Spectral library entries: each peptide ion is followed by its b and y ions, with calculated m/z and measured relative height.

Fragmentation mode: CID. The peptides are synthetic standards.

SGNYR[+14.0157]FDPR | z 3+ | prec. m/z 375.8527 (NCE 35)
145.061	50	b2
259.104	20	b3
272.172	919	y2
296.646	40	b5++
352.696	30	y5++
370.180	260	b6++
422.167	20	b4
427.693	999	b7++
434.227	70	y6++
491.249	200	y7++
519.759	100	y8++
534.267	20	y4
592.284	20	b5

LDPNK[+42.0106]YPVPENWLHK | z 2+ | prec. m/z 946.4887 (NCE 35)
583.335	10	y4
610.320	80	b5
641.833	10	y10++
697.378	20	y5
726.885	10	y11++
773.383	280	b6
832.433	999	y13++
870.436	10	b7
873.436	30	b14++
889.947	20	y14++
923.473	350	y7
969.504	100	b8
1022.542	20	y8
1119.595	539	y9
1195.599	10	b10
1282.658	190	y10
1452.763	20	y11
1608.806	20	b13

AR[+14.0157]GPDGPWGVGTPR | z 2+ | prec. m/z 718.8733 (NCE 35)
242.161	20	b2
272.172	20	y2
430.241	30	y4
435.235	10	y8++
511.262	909	b5
529.309	20	y5
532.767	10	b11++
568.284	10	b6
569.786	20	y11++
586.331	20	y6
598.296	50	y12++
665.337	10	b7
683.355	40	y13++
851.416	20	b8
869.463	30	y8
908.437	60	b9
926.484	999	y9
1007.506	30	b10
1064.527	10	b11
1138.564	10	y11
1165.575	30	b12
1195.585	70	y12

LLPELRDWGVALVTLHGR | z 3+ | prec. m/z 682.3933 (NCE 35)
227.175	46	b2
232.140	11	y2
341.703	23	y6++
369.199	80	y3
398.245	34	y7++
433.764	46	y8++
453.271	11	b4
482.283	126	y4
483.298	23	y9++
511.809	11	y10++
566.355	34	b5
583.331	276	y5
590.330	69	b10++
604.849	23	y11++
625.848	184	b11++
662.362	46	y12++
722.456	57	b6
731.924	57	b13++
782.448	23	b14++
795.484	161	y7
796.955	57	y14++
837.483	34	b7
838.990	11	b15++
861.476	46	y15++
866.521	103	y8
907.520	34	b16++
910.002	999	y16++
936.031	57	b17++
965.589	11	y9
966.544	23	y17++
1023.562	23	b8
1080.584	11	b9
1179.652	34	b10
1250.689	34	b11